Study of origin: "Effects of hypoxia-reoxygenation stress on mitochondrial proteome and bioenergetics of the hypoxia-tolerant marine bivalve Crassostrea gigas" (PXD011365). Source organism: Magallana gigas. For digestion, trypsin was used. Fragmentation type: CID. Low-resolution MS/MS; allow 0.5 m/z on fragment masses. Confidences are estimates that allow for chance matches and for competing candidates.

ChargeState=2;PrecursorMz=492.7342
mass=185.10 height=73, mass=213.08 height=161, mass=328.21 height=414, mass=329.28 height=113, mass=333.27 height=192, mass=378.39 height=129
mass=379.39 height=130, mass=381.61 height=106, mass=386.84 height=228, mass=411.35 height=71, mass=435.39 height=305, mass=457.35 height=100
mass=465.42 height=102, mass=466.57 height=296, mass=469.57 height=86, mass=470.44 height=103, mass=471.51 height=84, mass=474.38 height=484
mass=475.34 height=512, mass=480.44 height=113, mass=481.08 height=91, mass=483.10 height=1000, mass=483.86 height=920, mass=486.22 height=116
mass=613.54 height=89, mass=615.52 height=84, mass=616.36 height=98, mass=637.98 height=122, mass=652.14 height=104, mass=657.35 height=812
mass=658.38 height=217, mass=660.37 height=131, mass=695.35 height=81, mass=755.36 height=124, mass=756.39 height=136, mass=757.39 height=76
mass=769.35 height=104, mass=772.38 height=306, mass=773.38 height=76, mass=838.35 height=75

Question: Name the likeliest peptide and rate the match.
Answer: DPDPNIADK
Confidence: 99%

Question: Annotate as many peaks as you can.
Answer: 185.10 is a2 | 213.08 is b2 | 328.21 is b3 | 333.27 is y3 | 386.84 is y7^2 | 435.39 is y8^2 | 652.14 is b6 | 657.35 is y6 | 658.38 is y6 isotope | 755.36 is y7-NH3 | 772.38 is y7 | 773.38 is y7 isotope | 838.35 is b8

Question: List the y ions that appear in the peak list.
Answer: y3, y6, y7 and y8.

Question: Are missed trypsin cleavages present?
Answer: No missed sites.

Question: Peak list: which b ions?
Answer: b2, b3, b6 and b8.

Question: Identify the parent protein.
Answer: Protein quiver (A0A8W8J7X5), residues 40 to 48; it is shared, with other genes numbering 2.